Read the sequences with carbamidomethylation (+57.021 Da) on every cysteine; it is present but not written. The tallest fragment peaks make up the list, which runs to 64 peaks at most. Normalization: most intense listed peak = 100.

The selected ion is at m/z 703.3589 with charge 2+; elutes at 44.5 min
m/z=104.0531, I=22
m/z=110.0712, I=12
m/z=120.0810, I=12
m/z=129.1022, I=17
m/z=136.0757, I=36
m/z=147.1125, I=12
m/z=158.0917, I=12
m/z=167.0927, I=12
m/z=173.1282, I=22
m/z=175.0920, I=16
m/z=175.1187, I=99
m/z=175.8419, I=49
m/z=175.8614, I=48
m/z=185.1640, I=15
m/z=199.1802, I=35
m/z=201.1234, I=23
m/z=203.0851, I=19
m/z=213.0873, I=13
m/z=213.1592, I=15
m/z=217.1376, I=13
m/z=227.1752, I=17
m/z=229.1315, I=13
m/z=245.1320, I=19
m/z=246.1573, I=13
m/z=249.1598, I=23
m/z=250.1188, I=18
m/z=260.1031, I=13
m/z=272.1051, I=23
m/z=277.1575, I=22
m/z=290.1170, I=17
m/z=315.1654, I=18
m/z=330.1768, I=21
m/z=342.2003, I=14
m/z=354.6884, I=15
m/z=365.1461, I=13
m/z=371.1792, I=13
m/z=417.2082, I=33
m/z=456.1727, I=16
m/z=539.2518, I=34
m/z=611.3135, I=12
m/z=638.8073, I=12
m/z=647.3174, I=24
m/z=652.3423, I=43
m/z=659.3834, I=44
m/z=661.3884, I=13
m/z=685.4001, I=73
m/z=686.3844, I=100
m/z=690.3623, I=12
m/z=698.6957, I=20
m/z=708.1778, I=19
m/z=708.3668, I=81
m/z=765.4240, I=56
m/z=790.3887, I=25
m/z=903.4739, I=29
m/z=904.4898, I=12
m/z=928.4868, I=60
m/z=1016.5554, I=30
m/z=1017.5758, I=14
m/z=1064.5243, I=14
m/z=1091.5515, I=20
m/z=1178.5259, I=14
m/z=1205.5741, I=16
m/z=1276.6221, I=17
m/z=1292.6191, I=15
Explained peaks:
175.1187  y1
539.2518  y4
652.3423  y5
765.4240  y6
928.4868  y7
1091.5515  y8
1292.6191  y10
201.1234  b2
315.1654  b3
158.0917  y1-NH3
173.1282  a2
365.1461  internal-SNY
136.0757  Imm-Y
Candidate: ISNYYLLSNYR, 0.99
Modified residues: none
Error: -0.4 ppm
Bond coverage: 8 of 10
Organism: Psylliodes chrysocephalus
Neutral mass: 1404.703 Da
Order not shown by the fragments: S8-Y10

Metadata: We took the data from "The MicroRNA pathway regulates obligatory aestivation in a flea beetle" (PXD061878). Sampled organism(s): Psylliodes chrysocephalus. Sample details: material: whole body, adult females (pool of 4). The sample was digested using trypsin. The instrument was Q Exactive, and the fragmentation method was HCD.